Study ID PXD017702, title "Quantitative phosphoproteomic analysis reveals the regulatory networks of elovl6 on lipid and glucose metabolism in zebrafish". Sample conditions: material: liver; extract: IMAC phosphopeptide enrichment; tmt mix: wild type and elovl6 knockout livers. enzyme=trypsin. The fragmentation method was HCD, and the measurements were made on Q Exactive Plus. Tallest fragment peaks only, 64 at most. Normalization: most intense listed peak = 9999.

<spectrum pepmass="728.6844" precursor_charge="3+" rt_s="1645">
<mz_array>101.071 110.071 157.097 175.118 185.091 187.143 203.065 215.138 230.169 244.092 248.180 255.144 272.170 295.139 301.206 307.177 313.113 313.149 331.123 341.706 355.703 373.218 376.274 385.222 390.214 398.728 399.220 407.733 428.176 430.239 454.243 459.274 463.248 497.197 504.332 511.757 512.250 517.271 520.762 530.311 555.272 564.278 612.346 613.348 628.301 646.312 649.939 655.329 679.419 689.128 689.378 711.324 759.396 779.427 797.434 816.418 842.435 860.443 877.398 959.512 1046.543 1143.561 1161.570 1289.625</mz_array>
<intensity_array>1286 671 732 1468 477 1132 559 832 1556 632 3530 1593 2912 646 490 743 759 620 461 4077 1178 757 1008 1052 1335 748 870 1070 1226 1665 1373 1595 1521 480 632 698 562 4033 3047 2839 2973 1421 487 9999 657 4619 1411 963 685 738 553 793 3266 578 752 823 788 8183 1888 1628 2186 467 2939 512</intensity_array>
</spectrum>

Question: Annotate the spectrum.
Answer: 175.118 [y(1)]; 272.170 [y(2)]; 373.218 [y(3)]; 430.239 [y(4)]; 517.271 [y(5)]; 646.312 [y(6)]; 759.396 [y(7)]; 860.443 [y(8)]; 959.512 [y(9)]; 1046.543 [y(10)]; 1161.570 [y(11)]; 1289.625 [y(12)]; 301.206 [b(1)]; 459.274 [b(3)]; 530.311 [b(4)]; 711.324 [b(5)]; 255.144 [y(2)-17]; 628.301 [y(6)-18]; 842.435 [y(8)-18]; 1143.561 [y(11)-18]; 613.348 [b(5)-98]; 797.434 [b(7)-98]; 877.398 [b(7)-18]; 157.097 [int. PS-28]; 185.091 [int. PS]; 187.143 [int. TL-28]; 203.065 [int. DS]; 215.138 [int. TL]; 244.092 [int. QD]; 295.139 [int. PSQ-18]; 313.113 [int. SQD-18]; 313.149 [int. PSQ]; 331.123 [int. SQD]; 428.176 [int. PSQD]; 101.071 [Imm-Q]; 230.169 [tag ion]

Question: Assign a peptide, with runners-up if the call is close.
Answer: [TMT6plex]-AGTAT[Phospho]PSQDSVTLESGTPR - 99%

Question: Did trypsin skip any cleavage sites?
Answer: None.

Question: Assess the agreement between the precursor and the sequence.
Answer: A theoretical m/z of 728.6843 puts the error at +0.2 ppm.

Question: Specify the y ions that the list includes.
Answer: y1, y2, y3, y4, y5, y6, y7, y8, y9, y10, y11 and y12.